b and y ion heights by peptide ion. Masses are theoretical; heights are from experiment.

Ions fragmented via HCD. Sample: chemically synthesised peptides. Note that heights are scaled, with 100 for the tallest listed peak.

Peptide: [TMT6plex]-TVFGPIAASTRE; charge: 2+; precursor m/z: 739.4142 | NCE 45
(304.162, 11) y(2)+
(331.218, 100) b(1)+
(405.209, 8) y(3)+
(430.286, 57) b(2)+
(492.241, 7) y(4)+
(563.278, 5) y(5)+
(577.355, 22) b(3)+
(634.376, 98) b(4)+
(731.429, 6) b(5)+
(747.400, 2) y(7)+
(844.513, 14) b(6)+
(901.474, 9) y(9)+
(915.550, 7) b(7)+
(986.587, 2) b(8)+
(1048.542, 8) y(10)+
(1147.611, 5) y(11)+

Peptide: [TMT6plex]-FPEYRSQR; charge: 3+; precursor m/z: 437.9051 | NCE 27
(175.119, 3) y(1)+
(355.191, 100) y(5)++
(377.239, 8) b(1)+
(390.210, 3) y(3)+
(461.753, 2) b(5)++
(468.238, 3) y(7)++
(569.298, 3) b(7)++
(603.334, 21) b(3)+

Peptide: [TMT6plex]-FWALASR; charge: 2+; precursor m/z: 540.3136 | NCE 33
(175.119, 100) y(1)+
(262.151, 10) y(2)+
(333.188, 9) y(3)+
(377.239, 60) b(1)+
(446.272, 9) y(4)+
(517.309, 26) y(5)+
(563.318, 19) b(2)+
(634.355, 46) b(3)+
(703.389, 29) y(6)+
(747.439, 26) b(4)+
(818.476, 16) b(5)+
(905.508, 10) b(6)+

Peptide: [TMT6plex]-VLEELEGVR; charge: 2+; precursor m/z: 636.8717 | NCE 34
(175.119, 80) y(1)+
(274.187, 3) y(2)+
(329.239, 67) b(1)+
(331.209, 100) y(3)+
(442.323, 23) b(2)+
(460.251, 5) y(4)+
(571.365, 34) b(3)+
(573.336, 38) y(5)+
(700.408, 64) b(4)+
(702.378, 27) y(6)+
(813.492, 34) b(5)+
(831.421, 21) y(7)+
(942.535, 53) b(6)+
(944.505, 71) y(8)+
(999.556, 40) b(7)+
(1098.624, 21) b(8)+

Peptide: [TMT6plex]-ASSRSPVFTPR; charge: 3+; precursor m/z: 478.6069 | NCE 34
(175.119, 26) y(1)+
(260.648, 1) y(4)++
(272.172, 15) y(2)+
(301.207, 6) b(1)+
(316.190, 100) b(4)++
(358.708, 19) y(6)++
(359.706, 40) b(5)++
(373.219, 12) y(3)+
(388.239, 7) b(2)+
(402.224, 3) y(7)++
(408.232, 1) b(6)++
(457.766, 24) b(7)++
(475.271, 11) b(3)+
(480.275, 2) y(8)++
(520.288, 49) y(4)+
(523.791, 3) y(9)++
(531.301, 31) b(8)++
(567.307, 9) y(10)++
(581.825, 41) b(9)++
(619.356, 14) y(5)+
(630.351, 11) b(10)++
(716.409, 37) y(6)+
(718.405, 2) b(5)+
(803.441, 17) y(7)+